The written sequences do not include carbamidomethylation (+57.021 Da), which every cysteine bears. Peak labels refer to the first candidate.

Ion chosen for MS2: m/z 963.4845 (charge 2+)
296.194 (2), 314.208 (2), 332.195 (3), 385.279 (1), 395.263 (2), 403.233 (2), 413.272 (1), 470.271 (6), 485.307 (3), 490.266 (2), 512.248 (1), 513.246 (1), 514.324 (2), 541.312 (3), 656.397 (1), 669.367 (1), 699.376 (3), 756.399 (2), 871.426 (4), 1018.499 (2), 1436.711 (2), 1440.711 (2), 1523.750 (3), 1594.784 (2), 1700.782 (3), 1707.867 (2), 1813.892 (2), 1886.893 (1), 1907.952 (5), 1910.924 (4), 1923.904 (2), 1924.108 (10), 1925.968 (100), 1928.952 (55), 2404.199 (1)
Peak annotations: 699.38 y7 | 1436.71 y13 | 1523.75 y14 +S | 1594.78 y15 +A | 1707.87 y16 +L | 332.20 b3 +AFL | 403.23 b4 +A | 490.27 b5 +S | 1925.97 precursor
Putative peptide: AFLASPEYVNLPINGNGK with a sodium ion in place of a proton (+21.982 Da) (unlocalised), probability 40%

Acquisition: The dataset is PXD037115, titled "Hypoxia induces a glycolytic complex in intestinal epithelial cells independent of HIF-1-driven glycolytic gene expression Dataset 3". Taxon: Homo sapiens. The proteins had been digested by trypsin. Recorded on Q Exactive. Fragment m/z values are singly charged equivalents where a charge could be assigned, and as recorded otherwise.